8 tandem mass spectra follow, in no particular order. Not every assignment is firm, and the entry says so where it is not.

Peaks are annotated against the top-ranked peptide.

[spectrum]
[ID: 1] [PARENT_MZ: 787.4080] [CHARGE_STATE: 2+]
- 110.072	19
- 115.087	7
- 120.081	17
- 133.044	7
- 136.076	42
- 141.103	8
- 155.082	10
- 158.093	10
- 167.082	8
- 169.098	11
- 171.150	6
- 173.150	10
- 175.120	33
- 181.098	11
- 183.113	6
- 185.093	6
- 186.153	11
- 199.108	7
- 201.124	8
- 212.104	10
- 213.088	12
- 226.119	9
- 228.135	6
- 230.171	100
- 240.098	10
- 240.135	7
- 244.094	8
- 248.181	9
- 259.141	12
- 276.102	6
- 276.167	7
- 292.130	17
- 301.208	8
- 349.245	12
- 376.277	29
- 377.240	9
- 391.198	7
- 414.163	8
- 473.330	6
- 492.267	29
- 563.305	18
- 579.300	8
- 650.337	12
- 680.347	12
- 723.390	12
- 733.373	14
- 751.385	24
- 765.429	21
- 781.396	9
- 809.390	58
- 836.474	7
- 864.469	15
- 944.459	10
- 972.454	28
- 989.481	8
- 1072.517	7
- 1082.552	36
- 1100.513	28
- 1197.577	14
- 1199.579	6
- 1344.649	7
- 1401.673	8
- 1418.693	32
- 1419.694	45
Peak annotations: imm. F (120.081), imm. Y (136.076), y1-17 (158.093), y1 (175.120), whole tag (230.171), y2-17 (259.141), y2 (276.167), a1 (349.245), b1 (377.240), internal-YQV (391.198), b2 (492.267), b3 (579.300), b4 (680.347), y6 (765.429), a5 (781.396), b5 (809.390), a6 (944.459), b6 (972.454), a7 (1072.517), y9 (1082.552), b7 (1100.513), y10 (1197.577), b8 (1199.579)
Proposed peptide: (tmt)-FN(deam)STEYQVVTR [firm, 99%]
Chemical formula: C67[13C]4H109N16[15N]O23 | Precursor neutral mass: 1572.801 Da | Order not shown by the fragments: none

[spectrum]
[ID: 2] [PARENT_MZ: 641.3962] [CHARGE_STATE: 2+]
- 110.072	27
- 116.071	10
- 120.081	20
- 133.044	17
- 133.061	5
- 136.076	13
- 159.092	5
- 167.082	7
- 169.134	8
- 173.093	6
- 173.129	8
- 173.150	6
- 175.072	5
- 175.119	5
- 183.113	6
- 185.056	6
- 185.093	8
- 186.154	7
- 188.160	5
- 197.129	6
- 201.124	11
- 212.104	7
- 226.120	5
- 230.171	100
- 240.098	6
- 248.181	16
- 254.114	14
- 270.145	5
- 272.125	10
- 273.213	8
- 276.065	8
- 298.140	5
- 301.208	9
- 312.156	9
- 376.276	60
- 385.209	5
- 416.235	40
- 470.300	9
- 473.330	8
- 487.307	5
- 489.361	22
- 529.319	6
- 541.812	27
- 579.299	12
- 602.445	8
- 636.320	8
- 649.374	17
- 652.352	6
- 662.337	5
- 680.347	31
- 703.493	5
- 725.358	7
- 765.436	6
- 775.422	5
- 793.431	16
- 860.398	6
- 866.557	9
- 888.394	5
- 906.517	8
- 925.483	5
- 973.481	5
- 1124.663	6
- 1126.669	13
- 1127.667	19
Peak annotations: imm. Y (136.076), whole tag (230.171), a1 (273.213), b1 (301.208), y1 (376.276), b2 (416.235), y2 (489.361), b3 (579.299), y3 (602.445), a4 (652.352), b4-18 (662.337), b4 (680.347), y4 (703.493), a5 (765.436), b5-18 (775.422), b5 (793.431), y5 (866.557), b6 (906.517)
Proposed peptide: (tmt)-AN(deam)YTILK(tmt) [firm, 99%]
Chemical formula: C54[13C]8H102N10[15N]2O16 | Precursor neutral mass: 1280.778 Da | Order not shown by the fragments: none

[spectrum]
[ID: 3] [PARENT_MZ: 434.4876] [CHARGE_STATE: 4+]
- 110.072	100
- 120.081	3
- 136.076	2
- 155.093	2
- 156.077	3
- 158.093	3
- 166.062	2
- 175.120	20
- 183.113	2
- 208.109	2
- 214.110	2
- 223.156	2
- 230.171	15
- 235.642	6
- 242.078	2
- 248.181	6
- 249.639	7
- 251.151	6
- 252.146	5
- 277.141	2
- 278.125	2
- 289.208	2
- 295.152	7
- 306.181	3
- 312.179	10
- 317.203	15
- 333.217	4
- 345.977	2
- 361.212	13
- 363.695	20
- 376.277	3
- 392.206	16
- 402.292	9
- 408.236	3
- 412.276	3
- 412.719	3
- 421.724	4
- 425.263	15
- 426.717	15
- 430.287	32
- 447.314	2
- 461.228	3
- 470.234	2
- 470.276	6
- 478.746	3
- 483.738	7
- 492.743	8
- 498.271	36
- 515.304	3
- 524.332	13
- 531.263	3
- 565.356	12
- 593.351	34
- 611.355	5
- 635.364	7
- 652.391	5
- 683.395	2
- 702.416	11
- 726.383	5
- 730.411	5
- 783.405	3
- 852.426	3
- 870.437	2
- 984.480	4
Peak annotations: imm. H (110.072), y1-17 (158.093), y1 (175.120), internal-HL-28 (223.156), whole tag (230.171), b2(2+) (249.639), internal-HL (251.151), y2-17 (295.152), b3(2+) (306.181), y2 (312.179), a1 (333.217), b1 (361.212), b4(2+) (363.695), b5(2+) (392.206), y3-17 (408.236), y3 (425.263), b6-18(2+) (426.717), a2 (470.276), b7-18(2+) (483.738), b7(2+) (492.743), b2 (498.271), y4 (524.332), b3 (611.355), y5-17 (635.364), y5 (652.391), b4 (726.383), b5 (783.405), b6-18 (852.426), b6 (870.437), b7 (984.480)
Proposed peptide: (tmt)-MHLN(deam)GSNVQVLHR [firm, 99%]
Chemical formula: C71[13C]4H124N23[15N]O21S | Precursor neutral mass: 1733.921 Da | Order not shown by the fragments: none

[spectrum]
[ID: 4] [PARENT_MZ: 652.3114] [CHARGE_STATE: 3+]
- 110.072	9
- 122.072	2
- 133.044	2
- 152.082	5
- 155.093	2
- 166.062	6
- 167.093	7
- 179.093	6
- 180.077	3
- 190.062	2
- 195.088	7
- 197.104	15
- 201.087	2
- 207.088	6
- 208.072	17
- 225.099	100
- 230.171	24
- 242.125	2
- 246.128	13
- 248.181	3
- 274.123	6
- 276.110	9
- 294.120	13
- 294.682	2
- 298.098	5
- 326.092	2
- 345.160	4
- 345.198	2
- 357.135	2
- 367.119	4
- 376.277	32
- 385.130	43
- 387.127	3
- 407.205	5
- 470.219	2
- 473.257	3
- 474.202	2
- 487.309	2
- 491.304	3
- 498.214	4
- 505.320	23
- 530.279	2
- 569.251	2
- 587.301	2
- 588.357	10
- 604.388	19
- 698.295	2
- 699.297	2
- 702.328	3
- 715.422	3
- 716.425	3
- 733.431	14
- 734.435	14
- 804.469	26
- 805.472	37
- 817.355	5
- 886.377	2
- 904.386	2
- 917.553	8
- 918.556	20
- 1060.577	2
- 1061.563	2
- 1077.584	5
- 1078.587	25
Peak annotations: no assignments
Proposed peptide: no reliable match
Precursor neutral mass: 1953.912 Da

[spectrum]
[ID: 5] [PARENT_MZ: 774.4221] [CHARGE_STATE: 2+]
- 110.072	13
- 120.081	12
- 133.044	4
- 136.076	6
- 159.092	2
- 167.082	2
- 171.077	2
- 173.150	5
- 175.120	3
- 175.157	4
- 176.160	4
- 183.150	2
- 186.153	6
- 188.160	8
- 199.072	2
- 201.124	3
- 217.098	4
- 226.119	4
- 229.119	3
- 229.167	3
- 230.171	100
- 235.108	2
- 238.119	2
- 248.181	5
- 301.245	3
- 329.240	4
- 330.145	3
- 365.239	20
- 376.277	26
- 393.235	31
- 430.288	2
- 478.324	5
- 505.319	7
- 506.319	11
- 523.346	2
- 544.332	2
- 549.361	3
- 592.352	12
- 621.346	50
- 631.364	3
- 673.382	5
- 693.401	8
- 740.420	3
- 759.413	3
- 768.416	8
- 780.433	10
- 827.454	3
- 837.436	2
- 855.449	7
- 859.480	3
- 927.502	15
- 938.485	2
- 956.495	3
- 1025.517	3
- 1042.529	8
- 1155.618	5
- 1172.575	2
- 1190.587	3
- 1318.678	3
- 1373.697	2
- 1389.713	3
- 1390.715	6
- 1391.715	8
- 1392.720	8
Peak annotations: imm. F (120.081), imm. Y (136.076), internal-LN(deam)-28 (201.124), internal-FS-18 (217.098), internal-LN(deam) (229.119), whole tag (230.171), internal-FS (235.108), a1 (365.239), y1 (376.277), b1 (393.235), a2 (478.324), y2 (505.319), b2 (506.319), y3 (592.352), b3 (621.346), y4 (693.401), a4 (740.420), b4 (768.416), y5 (780.433), a5 (827.454), b5-18 (837.436), b5 (855.449), y6 (927.502), b6-18 (938.485), b6 (956.495), b7-18 (1025.517), y7 (1042.529), y8 (1155.618), b8 (1172.575)
Proposed peptide: (tmt)-YLN(deam)FSTSEK(tmt) [firm, 99%]
Chemical formula: C65[13C]8H112N12[15N]2O22 | Precursor neutral mass: 1546.830 Da | Order not shown by the fragments: none

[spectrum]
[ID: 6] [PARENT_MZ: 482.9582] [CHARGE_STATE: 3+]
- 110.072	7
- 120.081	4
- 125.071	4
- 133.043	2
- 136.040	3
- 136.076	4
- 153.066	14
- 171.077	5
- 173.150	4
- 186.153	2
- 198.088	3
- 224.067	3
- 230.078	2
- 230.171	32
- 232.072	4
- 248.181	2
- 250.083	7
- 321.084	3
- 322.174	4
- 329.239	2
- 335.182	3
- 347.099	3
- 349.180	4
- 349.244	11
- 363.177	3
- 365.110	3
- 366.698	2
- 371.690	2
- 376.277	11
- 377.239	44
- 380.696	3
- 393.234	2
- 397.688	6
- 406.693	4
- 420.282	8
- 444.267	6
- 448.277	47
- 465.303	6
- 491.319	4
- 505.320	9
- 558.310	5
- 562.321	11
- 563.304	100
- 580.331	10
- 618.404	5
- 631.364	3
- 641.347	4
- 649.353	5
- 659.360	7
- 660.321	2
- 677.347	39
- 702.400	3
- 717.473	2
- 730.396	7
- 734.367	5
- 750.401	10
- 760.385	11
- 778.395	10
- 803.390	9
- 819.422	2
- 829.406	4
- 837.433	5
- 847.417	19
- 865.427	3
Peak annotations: no assignments
Proposed peptide: unknown
Precursor neutral mass: 1445.853 Da

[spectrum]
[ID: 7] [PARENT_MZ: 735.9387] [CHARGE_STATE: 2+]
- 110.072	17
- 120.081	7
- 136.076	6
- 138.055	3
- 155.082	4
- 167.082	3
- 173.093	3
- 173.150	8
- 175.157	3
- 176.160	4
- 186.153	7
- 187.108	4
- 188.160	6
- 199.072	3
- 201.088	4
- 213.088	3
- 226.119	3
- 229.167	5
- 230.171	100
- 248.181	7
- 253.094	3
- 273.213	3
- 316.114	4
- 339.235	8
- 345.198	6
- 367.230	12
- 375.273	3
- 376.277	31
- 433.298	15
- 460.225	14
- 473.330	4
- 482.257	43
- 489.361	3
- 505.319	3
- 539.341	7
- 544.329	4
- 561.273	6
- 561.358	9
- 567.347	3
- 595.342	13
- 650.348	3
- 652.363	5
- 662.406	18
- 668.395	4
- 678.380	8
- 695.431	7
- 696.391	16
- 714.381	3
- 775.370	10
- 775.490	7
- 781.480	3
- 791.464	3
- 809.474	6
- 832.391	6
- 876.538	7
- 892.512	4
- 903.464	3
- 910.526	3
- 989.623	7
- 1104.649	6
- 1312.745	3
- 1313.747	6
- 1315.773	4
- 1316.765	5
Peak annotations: imm. H (110.072), whole tag (230.171), a1 (339.235), b1 (367.230), y1 (376.277), y2 (433.298), b2 (482.257), y3-17 (544.329), y3 (561.358), a3 (567.347), b3 (595.342), y4 (662.406), a4 (668.395), b4-18 (678.380), b4 (696.391), y5 (775.490), a5 (781.480), b5-18 (791.464), b5 (809.474), y6 (876.538), b6-18 (892.512), b6 (910.526), y7 (989.623), y8 (1104.649)
Proposed peptide: (tmt)-HN(deam)LTITQGK(tmt) [firm, 99%]
Chemical formula: C59[13C]8H113N15[15N]2O19 | Precursor neutral mass: 1469.863 Da | Order not shown by the fragments: none

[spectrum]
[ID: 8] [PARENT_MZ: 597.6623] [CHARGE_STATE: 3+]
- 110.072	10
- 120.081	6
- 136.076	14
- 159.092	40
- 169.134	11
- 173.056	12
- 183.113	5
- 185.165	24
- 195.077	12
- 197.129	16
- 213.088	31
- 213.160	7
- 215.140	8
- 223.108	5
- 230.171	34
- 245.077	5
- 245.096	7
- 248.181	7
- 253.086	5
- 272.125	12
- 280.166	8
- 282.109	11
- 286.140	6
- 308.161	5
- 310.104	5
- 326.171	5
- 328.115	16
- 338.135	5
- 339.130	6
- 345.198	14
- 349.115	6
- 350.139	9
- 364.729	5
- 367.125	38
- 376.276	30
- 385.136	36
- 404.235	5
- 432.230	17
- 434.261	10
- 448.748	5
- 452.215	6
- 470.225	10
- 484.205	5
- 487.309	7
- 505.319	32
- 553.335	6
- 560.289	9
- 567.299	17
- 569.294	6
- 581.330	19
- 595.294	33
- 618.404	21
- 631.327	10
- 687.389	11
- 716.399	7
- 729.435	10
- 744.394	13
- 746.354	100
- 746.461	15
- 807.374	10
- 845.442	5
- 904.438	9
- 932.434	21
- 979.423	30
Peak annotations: imm. W (159.092), whole tag (230.171), b1 (345.198), y4-18(2+) (364.729), y1 (376.276), y2-18 (487.309), y2 (505.319), b3 (560.289), y3 (618.404), b4 (631.327), y4-17 (729.435), b5 (746.354), y4 (746.461), a6 (904.438), b6 (932.434)
Proposed peptide: (tmt)-N(deam)NTADWIQLEK(tmt) [good, 95%]
Chemical formula: C74[13C]8H129N17[15N]2O25 | Precursor neutral mass: 1789.965 Da | Order not shown by the fragments: N2-T3

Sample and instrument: This sample is of Mus musculus origin. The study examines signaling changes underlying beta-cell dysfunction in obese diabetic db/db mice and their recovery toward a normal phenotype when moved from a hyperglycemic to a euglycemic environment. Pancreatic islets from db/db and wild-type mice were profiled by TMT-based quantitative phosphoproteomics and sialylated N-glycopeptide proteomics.